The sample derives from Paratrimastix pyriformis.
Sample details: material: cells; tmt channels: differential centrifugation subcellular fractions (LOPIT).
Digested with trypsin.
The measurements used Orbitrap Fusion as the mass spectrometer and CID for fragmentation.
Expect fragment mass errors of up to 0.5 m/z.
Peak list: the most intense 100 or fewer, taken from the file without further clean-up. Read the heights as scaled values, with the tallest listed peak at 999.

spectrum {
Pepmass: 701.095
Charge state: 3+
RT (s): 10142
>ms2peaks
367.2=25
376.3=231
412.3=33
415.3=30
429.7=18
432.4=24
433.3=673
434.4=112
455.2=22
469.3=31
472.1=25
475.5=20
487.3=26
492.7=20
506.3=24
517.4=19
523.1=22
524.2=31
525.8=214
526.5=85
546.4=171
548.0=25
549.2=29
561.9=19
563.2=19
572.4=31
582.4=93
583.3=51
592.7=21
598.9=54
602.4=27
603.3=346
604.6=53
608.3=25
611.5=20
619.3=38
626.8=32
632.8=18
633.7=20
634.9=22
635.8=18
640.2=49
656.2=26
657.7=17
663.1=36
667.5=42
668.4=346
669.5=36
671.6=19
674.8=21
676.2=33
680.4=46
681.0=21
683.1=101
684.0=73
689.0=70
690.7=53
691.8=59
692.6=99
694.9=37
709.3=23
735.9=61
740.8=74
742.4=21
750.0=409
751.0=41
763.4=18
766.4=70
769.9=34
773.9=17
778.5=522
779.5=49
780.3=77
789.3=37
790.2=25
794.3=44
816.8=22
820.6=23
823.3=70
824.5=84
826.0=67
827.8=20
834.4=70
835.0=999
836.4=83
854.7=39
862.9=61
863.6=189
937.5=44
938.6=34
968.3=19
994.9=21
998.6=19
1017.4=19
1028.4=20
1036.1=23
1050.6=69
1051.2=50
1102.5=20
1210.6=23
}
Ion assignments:
m/z 376.3: y1 +K(+229.16)
m/z 433.3: y2 +G
m/z 546.4: y3 +I
m/z 603.3: y4 +G
m/z 766.4: y5 +Y
m/z 526.5: y8²⁺ +LDG
m/z 824.5: b6
m/z 937.5: b7 +L
m/z 1050.6: b8 +I
m/z 525.8: b8²⁺
m/z 582.4: b9²⁺ +L
m/z 668.4: b11²⁺ +DG
m/z 750.0: b12²⁺ +Y
m/z 778.5: b13²⁺ +G
m/z 835.0: b14²⁺ +I
m/z 863.6: b15²⁺ +G
m/z 434.4: y2+i
Possible sequences: {"(+229.16)-EGPVVLLILDGYGIGK(+229.16)": "99%"}
Calculated mass: 2100.2600 Da
Matched intensity: 61%
Bonds covered: 9 of 15
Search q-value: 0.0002
Organism: Paratrimastix pyriformis
Neutral mass: 2100.263 Da